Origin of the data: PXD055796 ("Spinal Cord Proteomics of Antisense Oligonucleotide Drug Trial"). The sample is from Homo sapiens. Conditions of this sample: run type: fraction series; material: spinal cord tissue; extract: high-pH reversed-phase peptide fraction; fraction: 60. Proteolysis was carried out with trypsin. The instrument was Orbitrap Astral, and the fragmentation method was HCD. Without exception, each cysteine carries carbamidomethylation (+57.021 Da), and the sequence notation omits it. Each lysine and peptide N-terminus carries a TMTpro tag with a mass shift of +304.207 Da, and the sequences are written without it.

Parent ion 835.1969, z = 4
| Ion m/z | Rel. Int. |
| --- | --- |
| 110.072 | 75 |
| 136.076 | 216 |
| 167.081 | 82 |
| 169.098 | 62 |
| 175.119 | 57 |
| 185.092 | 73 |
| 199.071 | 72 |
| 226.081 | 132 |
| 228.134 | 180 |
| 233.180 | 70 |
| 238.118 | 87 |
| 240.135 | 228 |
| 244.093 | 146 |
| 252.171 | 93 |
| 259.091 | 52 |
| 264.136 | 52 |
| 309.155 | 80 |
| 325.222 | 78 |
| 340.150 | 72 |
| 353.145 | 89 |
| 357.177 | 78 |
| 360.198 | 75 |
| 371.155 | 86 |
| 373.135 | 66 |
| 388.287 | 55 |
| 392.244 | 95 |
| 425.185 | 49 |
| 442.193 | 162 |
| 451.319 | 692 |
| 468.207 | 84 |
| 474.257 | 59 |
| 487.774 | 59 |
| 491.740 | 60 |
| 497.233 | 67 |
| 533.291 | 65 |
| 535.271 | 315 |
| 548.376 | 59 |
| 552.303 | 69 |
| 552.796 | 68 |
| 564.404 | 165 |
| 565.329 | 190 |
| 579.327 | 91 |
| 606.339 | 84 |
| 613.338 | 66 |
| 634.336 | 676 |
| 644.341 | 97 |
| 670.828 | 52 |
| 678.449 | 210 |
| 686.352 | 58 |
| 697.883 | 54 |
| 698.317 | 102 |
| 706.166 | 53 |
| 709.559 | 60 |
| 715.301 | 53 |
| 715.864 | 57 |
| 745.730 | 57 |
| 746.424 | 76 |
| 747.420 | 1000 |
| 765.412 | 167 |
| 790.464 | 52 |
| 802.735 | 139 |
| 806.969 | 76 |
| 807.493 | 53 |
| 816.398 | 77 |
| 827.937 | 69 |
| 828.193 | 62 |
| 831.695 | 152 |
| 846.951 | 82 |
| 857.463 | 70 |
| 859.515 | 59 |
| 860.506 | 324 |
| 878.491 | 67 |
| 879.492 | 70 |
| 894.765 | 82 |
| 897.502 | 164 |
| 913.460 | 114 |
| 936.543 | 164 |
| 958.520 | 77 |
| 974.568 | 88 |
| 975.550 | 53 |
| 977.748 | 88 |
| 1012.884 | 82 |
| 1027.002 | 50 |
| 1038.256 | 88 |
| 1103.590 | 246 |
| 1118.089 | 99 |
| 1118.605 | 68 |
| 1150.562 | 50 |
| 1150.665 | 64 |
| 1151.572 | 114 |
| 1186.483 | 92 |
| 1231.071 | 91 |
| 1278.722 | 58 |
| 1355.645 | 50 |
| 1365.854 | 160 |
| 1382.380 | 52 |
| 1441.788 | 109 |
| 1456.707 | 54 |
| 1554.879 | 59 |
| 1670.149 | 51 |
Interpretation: DDVILNEPSADAPAALYQTIEENIK
Certainty: confident, 99%
Other contenders: none
Modified residues: only the fixed ones; Molecular formula: C135[13C]14H239N31[15N]4O50; Matched intensity: 55%; Bonds covered: 15 of 24; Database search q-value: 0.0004; Source protein: Integral membrane protein 2B (ITM2B, Q9Y287); Position in protein: 96-120; Neutral mass: 3336.758 Da; Order not shown by the fragments: D1-D2, N6-E7, P8-A12, P13-A15, T19-I20
Annotated peaks: b4 at 747.420; y1 at 451.319; b3 at 634.336; b5 at 860.506; b2 at 535.271; b7 at 1103.590; internal-APA at 240.135; imm. Y at 136.076; y3 at 678.449; internal-LN at 228.134; y2 at 564.404; y5 at 936.543; y13++ at 897.502; internal-PSADA at 442.193; internal-NE at 244.093; internal-NE-H2O at 226.081; y9 at 1441.788; y18++ at 1118.089; internal-PAALYQ at 644.341; a1 at 392.244; internal-PSAD at 371.155; a3 at 606.339; internal-PS-H2O at 167.081; internal-LNE at 357.177; internal-PS at 185.092; internal-EEN at 373.135; y7 at 1150.665; internal-AP at 169.098; y10 at 1554.879; y8 at 1278.722; b11-NH3 at 1456.707; y4 at 807.493; y4-NH3 at 790.464; internal-EE at 259.091